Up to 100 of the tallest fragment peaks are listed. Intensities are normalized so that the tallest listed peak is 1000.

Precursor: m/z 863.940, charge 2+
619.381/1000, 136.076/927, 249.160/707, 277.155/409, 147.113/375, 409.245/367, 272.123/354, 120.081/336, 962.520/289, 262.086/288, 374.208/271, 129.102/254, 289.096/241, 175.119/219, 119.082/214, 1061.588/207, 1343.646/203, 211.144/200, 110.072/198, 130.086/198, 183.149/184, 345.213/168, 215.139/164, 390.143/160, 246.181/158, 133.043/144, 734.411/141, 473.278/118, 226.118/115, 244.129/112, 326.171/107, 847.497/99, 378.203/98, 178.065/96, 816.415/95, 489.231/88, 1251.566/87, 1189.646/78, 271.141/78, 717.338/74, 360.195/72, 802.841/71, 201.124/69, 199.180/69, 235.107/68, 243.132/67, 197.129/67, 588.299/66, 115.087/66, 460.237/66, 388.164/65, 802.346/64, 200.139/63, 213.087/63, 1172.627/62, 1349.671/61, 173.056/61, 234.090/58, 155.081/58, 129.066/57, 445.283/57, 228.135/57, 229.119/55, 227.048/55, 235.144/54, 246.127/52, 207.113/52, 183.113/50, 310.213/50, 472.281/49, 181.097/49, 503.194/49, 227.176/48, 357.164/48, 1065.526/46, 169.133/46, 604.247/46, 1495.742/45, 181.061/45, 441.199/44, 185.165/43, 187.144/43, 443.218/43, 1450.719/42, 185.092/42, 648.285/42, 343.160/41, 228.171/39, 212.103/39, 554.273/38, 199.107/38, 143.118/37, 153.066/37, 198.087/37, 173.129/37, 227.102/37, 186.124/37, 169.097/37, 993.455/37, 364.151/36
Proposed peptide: YLTC[+57.0215]QVDIDPIYVK (confident)
Chemical formula: C79H123N17O24S | Matched intensity: 65% | Observed mass: 1725.865 Da | Order not shown by the fragments: Y1-L2, P10-I11
Peak identities: 129.102: y1-H2O; 130.086: y1-NH3; 133.043: immonium C(cam); 136.076: immonium Y; 147.113: y1; 183.149: internal PI-CO; 185.092: internal DP-CO; 187.144: internal LT-CO; 197.129: internal LT-H2O; 200.139: internal QV-CO; 201.124: internal DI-CO; 211.144: internal PI; 213.087: internal DP; 215.139: internal LT; 228.135: internal QV; 228.171: y2-H2O; 229.119: internal DI; 234.090: internal TC[+57.0215]-CO; 246.181: y2; 249.160: a2; 262.086: internal TC[+57.0215]; 277.155: b2; 289.096: internal C[+57.0215]Q; 326.171: internal IDP; 343.160: internal QVD; 360.195: b3-H2O; 374.208: internal PIY; 378.203: b3; 388.164: internal C[+57.0215]QV; 390.143: internal TC[+57.0215]Q; 409.245: y3; 441.199: internal DIDP; 473.278: internal PIYV; 489.231: internal DPIY; 503.194: internal C[+57.0215]QVD; 619.381: y5; 648.285: b5-H2O; 734.411: y6; 847.497: y7; 962.520: y8; 1061.588: y9; 1172.627: y10-NH3; 1189.646: y10; 1349.671: y11; 1450.719: y12

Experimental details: The study covers Spodoptera frugiperda and Trichoplusia ni. The sample: strain: Sf21; material: cells; extract: tryptic peptides, high pH reversed-phase prefractionated; method: MaxQuant Andromeda peak list, HCD FTMS. The protein sample was treated with trypsin for digestion. Note that fragments of known charge are reported as if singly charged.